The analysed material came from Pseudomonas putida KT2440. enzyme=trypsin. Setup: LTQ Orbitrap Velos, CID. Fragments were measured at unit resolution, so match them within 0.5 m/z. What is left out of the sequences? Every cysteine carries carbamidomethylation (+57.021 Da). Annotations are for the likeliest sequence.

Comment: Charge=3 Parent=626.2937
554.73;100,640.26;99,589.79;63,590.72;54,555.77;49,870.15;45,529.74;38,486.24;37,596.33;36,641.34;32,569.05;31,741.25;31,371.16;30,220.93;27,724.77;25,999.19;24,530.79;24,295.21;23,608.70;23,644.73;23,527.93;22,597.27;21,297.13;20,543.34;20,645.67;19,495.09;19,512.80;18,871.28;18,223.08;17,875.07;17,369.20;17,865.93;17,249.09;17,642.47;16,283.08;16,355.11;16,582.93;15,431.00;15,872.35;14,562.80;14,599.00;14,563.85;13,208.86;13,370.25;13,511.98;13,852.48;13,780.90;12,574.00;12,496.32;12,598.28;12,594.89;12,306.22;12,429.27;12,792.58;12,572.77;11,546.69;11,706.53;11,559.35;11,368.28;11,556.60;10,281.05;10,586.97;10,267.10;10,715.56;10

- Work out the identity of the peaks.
  429.27: y4
486.24: y5 +G
543.34: y6 +G
640.26: y7 +P
741.25: y8 +T
371.16: y8 2+
875.07: y18 2+
283.08: b3 +KGP
511.98: b5 +QT
870.15: b9
999.19: b10 +E
495.09: b5-NH3 or y10-H2O 2+
569.05: b6 or b11 2+
724.77: b15 2+ or y15-H2O 2+
865.93: b18 2+ or y18-H2O 2+
641.34: y7 isotope
871.28: b9 isotope

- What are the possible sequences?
  KGPQTGEGDEHTPGGPGQK
Estimated confidence: high

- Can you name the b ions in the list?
  b3, b5, b9 and b10.